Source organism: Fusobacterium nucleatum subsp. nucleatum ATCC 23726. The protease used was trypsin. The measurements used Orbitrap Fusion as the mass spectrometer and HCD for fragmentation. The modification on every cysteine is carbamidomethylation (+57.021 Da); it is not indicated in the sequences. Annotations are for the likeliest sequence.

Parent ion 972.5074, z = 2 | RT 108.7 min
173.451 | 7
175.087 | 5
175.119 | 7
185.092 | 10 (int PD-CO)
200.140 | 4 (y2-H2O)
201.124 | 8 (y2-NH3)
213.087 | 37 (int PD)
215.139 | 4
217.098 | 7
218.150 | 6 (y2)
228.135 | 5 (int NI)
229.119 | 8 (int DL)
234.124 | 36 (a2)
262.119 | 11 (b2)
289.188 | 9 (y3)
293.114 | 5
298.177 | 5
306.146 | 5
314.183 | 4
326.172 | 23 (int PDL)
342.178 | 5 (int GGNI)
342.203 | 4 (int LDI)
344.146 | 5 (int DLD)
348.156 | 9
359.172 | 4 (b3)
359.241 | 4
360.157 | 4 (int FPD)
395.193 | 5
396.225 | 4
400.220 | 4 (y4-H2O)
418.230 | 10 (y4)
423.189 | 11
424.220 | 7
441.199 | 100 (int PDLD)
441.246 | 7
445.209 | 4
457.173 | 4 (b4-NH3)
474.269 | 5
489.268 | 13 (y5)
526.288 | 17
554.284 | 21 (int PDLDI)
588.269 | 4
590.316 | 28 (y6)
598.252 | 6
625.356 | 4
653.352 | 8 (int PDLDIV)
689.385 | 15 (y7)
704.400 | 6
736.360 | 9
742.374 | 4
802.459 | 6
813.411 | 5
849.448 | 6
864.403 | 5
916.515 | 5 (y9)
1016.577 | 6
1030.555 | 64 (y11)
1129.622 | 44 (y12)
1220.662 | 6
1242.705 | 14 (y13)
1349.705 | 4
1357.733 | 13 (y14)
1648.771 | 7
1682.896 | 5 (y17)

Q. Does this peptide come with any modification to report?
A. No modifications to list.

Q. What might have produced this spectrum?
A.
1. NFPDLDIVGGNIVTAEAAK, very strong

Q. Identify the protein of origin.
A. Inosine-5'-monophosphate dehydrogenase (guaB, D5RBF8), residues 267 to 285.